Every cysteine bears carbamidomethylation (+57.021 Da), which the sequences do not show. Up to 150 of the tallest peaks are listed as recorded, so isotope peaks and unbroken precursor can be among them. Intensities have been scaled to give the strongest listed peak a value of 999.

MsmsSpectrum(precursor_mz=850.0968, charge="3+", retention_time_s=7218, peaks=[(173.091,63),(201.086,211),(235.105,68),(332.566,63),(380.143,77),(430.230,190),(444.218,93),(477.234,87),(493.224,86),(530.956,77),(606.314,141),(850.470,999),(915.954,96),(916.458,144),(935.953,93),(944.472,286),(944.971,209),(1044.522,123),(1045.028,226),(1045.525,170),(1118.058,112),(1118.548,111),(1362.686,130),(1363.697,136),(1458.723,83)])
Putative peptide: EALFSLGPEELGLFEDKDKPDAK
Confidence: good, 90%
Elemental formula: C115H178N26O39 | Theoretical neutral mass: 2547.2744 Da | Error: -2.3 ppm | Cleavages seen: 8 of 22 | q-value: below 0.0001 | Protein: Ubiquitin carboxyl-terminal hydrolase 40 (USP40, Q9NVE5) | Taxon: Homo sapiens | Order not shown by the fragments: E1-A2, S5-G7, P8-E9, E10-L11, G12-E15, D16-K19, P20-K23
Ion assignments: a2 173.091; b2 201.086; int(FS) 235.105; y4 430.230; y16++ 915.954; y8 916.458; y17-NH3++ 935.953; b9 944.472; y19++ 1044.522; y19++ isotope 1045.028; y19++ 2nd isotope 1045.525; y20++ 1118.058; y12 1362.686; y12 isotope 1363.697; y13-NH3 1458.723

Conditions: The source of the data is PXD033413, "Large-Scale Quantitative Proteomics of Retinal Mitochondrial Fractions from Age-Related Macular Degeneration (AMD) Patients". Sample from Homo sapiens. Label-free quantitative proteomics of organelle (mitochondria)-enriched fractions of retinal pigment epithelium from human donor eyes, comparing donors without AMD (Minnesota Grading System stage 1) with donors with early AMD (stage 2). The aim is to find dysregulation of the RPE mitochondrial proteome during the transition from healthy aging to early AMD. Conditions of this sample: material: retinal pigment epithelium, organelle-enriched fraction; clinical group: no AMD (Minnesota Grading System stage 1). Proteins were digested with trypsin. Spectrometer: Orbitrap Fusion Lumos.